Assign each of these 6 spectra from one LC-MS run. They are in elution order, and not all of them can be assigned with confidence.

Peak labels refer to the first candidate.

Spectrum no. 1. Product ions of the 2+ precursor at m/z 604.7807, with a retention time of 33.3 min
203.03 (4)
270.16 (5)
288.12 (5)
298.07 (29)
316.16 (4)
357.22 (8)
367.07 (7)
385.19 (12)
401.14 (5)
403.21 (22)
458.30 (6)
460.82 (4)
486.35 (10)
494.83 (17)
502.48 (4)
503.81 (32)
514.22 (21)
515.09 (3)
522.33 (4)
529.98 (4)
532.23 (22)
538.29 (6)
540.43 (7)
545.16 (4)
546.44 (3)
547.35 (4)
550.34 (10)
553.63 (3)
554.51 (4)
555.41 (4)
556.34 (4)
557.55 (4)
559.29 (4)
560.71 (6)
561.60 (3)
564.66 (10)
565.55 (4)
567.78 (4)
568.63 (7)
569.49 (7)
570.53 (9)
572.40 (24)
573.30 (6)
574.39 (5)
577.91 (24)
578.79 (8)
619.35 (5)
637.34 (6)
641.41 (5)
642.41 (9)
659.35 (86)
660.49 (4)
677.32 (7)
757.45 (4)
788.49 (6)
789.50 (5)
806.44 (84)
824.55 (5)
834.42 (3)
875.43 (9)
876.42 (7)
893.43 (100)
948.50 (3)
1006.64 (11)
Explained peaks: y4 (458.30); y5 +N (572.40); y6 +S (659.35); y7 +F (806.44); y8 +S (893.43); y9 +L (1006.64); y9^2+ (503.81); y10^2+ +S (547.35); b2 +DS (203.03); b3 +L (316.16); b4 +S (403.21); b5 +F (550.34); b6 +S (637.34); b8 +NT(-h2o) (834.42); b9 +N (948.50); y3-H2O (357.22); y6-H2O (641.41); y6-NH3 (642.41); y7-H2O (788.49); y8-H2O (875.43); y9-H2O^2+ (494.83); b3-H2O (298.07); b4-H2O (385.19); b5-H2O (532.23); b6-H2O (619.35); a3 (288.12); a5 (522.33); y5 M+1 (573.30); y6 M+1 (660.49)
Peptide: DSLSFSNT(-h2o)NNK (75%)

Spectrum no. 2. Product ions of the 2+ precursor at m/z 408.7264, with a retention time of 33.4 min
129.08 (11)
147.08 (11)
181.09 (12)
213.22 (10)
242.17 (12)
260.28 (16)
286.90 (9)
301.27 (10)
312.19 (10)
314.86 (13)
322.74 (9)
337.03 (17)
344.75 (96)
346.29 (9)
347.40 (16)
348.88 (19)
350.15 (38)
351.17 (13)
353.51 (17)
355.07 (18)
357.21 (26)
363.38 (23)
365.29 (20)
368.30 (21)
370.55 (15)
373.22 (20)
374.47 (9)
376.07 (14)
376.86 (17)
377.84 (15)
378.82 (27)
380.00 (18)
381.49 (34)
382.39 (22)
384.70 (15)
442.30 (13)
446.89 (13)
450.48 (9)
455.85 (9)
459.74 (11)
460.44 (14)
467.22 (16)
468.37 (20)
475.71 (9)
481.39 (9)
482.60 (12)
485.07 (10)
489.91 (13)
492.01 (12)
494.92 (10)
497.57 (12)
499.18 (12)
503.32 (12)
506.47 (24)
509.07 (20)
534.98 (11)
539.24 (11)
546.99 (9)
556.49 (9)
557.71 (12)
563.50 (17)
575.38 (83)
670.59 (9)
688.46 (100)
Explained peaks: y1 +K (147.08); y2 +L (260.28); y4 +AE (460.44); y5 +D (575.38); y6 +L (688.46); y6^2+ (344.75); b2 +GA (129.08); b3 +L (242.17); b4 +D (357.21); b6-H2O (539.24)
Peptide: GALDAELK (85%)
Calculated monoisotopic mass: 815.4389 Da

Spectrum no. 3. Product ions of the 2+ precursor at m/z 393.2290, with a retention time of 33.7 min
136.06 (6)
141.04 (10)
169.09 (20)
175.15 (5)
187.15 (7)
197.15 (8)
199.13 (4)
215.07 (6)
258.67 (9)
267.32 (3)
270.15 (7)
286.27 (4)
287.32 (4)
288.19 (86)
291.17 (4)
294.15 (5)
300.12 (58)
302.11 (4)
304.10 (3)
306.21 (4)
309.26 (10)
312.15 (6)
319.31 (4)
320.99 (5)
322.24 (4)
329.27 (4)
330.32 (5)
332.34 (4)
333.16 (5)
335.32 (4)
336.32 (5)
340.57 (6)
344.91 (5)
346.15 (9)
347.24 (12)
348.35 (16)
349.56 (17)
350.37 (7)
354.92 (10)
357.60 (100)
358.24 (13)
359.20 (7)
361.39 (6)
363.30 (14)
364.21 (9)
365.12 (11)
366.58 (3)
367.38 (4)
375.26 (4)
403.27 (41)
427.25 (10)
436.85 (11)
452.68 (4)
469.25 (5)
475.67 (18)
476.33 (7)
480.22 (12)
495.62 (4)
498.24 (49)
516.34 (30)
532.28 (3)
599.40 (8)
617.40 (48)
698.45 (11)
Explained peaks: y1 +R (175.15); y2 +I (288.19); y3 +D (403.27); y4 +I (516.34); y4^2+ (258.67); y5 +T (617.40); y5^2+ (309.26); y6^2+ +P (357.60); b2 +AP (169.09); b5 +TID (498.24); y5-H2O (599.40); b5-H2O (480.22); a2 (141.04)
Peptide: APTIDIR (99%)
Calculated monoisotopic mass: 784.4443 Da

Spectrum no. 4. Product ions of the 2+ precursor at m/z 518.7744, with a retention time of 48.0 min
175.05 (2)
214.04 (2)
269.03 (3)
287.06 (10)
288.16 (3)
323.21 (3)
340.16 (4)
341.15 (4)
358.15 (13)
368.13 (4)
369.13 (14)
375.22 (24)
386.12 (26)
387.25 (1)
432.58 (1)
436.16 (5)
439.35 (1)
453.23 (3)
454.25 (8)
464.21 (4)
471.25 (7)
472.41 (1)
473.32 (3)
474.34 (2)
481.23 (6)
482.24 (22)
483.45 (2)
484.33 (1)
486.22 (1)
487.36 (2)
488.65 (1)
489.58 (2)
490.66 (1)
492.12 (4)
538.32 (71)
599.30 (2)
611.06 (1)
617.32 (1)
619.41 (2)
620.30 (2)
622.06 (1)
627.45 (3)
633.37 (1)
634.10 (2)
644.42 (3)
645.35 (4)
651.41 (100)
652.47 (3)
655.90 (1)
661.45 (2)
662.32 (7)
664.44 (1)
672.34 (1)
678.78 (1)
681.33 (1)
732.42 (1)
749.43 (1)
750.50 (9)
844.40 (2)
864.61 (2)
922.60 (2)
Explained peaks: y1 +R (175.05); y2 +I (288.16); y3 +S (375.22); y4 +Y (538.32); y5 +L (651.41); y6 +V (750.50); b3 +N(deam)GN (287.06); b4 +V (386.12); b6 +LY (662.32); b3-H2O (269.03); b4-H2O (368.13); b4-NH3 (369.13); b5-H2O (481.23); b5-NH3 (482.24); b6-H2O (644.42); b6-NH3 (645.35); a5 (471.25); a4 or y3-NH3 (358.15); b4 M+1 (387.25); y5 M+1 (652.47)
Peptide: N(deam)GNVLYSIR (95%)
Calculated monoisotopic mass: 1035.5349 Da

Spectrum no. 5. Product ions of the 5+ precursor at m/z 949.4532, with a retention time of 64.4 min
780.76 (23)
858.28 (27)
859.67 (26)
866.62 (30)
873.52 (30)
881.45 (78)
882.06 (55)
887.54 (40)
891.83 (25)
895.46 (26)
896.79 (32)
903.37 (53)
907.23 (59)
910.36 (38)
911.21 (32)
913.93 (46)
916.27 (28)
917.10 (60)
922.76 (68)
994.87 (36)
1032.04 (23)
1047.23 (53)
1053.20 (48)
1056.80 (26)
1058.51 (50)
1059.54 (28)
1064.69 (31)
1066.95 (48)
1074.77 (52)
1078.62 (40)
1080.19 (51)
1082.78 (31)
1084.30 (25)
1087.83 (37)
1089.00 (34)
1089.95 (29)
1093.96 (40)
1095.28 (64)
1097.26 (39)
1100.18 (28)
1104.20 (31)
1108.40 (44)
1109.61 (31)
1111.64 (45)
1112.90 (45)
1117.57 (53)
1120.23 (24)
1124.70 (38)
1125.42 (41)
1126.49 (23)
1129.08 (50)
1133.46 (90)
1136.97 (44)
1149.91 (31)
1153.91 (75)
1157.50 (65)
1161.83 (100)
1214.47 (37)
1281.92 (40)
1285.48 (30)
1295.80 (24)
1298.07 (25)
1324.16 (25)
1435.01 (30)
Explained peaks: y9 (1084.30); y15^2+ (866.62); b14^2+ (859.67)
Peptide: ASGYTFTSYWMHWVKQRPGQGLEWIGRIHPSDSDTNYNQK via the M+2 peak (30%); else ASGYTFTSYWMHWVKQ(deam)RPGQGLEWIGRIHPSDSDTNYNQK via the M+1 peak (10%); else ASGYTFTSYWMHWVKQRPGQ(deam)GLEWIGRIHPSDSDTNYNQK via the M+1 peak (10%); else SVDVADNRGWMPIHEAAYHNAVEC(cam)LQMLIHTDSSENYIKTK (5%)

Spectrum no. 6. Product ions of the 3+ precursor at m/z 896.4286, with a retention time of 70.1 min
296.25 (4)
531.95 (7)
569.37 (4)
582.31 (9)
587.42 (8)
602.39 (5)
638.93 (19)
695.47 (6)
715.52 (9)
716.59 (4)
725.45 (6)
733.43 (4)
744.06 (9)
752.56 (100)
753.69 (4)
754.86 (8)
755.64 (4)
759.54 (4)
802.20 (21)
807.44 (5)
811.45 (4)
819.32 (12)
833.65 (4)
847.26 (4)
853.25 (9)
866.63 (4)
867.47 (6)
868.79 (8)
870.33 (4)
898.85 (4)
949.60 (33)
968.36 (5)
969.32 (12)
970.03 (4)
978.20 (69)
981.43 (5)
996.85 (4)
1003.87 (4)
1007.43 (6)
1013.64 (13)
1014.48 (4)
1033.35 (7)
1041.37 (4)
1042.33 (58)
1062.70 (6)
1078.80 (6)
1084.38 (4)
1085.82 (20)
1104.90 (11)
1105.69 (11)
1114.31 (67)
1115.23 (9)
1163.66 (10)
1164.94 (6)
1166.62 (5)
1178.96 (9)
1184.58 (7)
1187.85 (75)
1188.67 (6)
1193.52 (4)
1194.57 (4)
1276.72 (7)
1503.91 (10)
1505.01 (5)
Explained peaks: y6 (725.45); y9 +LSH (1062.70); y9^2+ (531.95); y10 +T (1163.66); y10^2+ (582.31); y11 +L (1276.72); y11^2+ (638.93); y13 +NL (1503.91); y13^2+ (752.56); y14^2+ +V (802.20); y18^2+ (978.20); y19^2+ +A (1013.64); y20^2+ +G (1042.33); y21^2+ +S (1085.82); y22^2+ +G (1114.31); y23^2+ +F (1187.85); b8 (733.43); b13 (1184.58); b18^2+ (870.33); y18-H2O^2+ (969.32); y23-H2O^2+ (1178.96); b3-H2O (296.25); b6-H2O (587.42); b8-H2O (715.52); b13-H2O (1166.62); y8 or y17^2+ (949.60); b8-H2O M+1 (716.59); y13 M+1 (1505.01)
Peptide: ITVFGSGAGGSC(triox)VNLLTLSHYSEGNR (75%)

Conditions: Species in the dataset: Mus musculus and Rattus norvegicus. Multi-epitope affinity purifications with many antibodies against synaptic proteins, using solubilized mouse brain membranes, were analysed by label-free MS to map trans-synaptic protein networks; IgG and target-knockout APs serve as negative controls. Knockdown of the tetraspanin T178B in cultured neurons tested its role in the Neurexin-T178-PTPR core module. Brain or neuron membrane fractions solubilized in CL-91, affinity-purified, run briefly on SDS-PAGE, lanes cut in two sections, in-gel trypsin digest; nanoLC C18, acetic acid/acetonitrile gradient, Orbitrap Elite (CID top10) or Q Exactive HF-X (HCD top25), positive mode. Sample details: material: brain membrane fraction; genotype: HA-NLGN1 knock-in; treatment: affinity purification with anti-HA-NLGN1; method: Orbitrap Elite, CID top10. Digestion protease: trypsin. Fragments were measured at unit resolution, so match them within 0.5 m/z.